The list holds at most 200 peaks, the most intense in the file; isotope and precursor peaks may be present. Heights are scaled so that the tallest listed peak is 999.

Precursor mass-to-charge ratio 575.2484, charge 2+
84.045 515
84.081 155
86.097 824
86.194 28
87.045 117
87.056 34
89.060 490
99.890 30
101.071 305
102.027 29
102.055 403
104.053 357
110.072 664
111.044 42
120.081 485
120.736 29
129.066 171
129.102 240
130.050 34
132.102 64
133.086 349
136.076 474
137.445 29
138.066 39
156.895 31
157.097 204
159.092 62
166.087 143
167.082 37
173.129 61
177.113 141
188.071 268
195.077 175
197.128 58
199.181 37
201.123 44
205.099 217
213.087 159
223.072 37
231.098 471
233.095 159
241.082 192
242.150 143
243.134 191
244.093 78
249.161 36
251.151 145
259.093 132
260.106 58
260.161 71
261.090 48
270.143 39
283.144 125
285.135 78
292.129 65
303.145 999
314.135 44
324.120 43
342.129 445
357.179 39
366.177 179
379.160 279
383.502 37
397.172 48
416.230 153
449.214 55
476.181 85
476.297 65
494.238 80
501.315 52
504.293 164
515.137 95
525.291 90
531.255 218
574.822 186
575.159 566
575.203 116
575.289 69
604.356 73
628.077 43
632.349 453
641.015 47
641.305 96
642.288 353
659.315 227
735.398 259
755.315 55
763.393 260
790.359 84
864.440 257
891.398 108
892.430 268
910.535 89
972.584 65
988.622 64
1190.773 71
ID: EETMQDIHF
How sure: 0.99
Close rivals: n/a
Theoretical neutral mass: 1148.4808 Da | Error: +1.2 ppm | Intensity explained: 50% | Bonds covered: 7 of 8 | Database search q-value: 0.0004 | Protein match: Antiviral innate immune response effector IFIT1 (IFIT1, P09914) | Position in protein: 374-382 | Organism: Homo sapiens | Measured neutral mass: 1148.482 Da | Order not fixed by the main ion series: none
Assignments:
166.087	y1
303.145	y2
416.230	y3
531.255	y4
659.315	y5
790.359	y6
891.398	y7
259.093	b2
285.135	y2-H2O
641.305	y5-H2O
642.288	y5-NH3
241.082	b2-H2O
342.129	b3-H2O
102.055	a1
231.098	a2
205.099	internal TM-CO
233.095	internal TM
244.093	internal QD
251.151	internal IH
260.106	internal MQ
357.179	internal QDI
366.177	internal DIH
476.181	internal TMQD
494.238	internal QDIH
84.045	Imm-E-H2O
86.097	Imm-L/I
101.071	Imm-Q
104.053	Imm-M
110.072	Imm-H
120.081	Imm-F

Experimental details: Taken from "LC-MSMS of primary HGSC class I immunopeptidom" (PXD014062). Sample source (organism): Homo sapiens. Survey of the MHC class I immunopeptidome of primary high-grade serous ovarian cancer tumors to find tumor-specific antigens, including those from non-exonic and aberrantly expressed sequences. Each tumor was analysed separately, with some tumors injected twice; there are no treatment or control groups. Experimental condition: material: ovarian tumor tissue; clinical group: high-grade serous ovarian carcinoma; extract: MHC class I immunoprecipitated peptides (W6/32). No protease digestion was performed before the peptides were measured. Run on Q Exactive HF.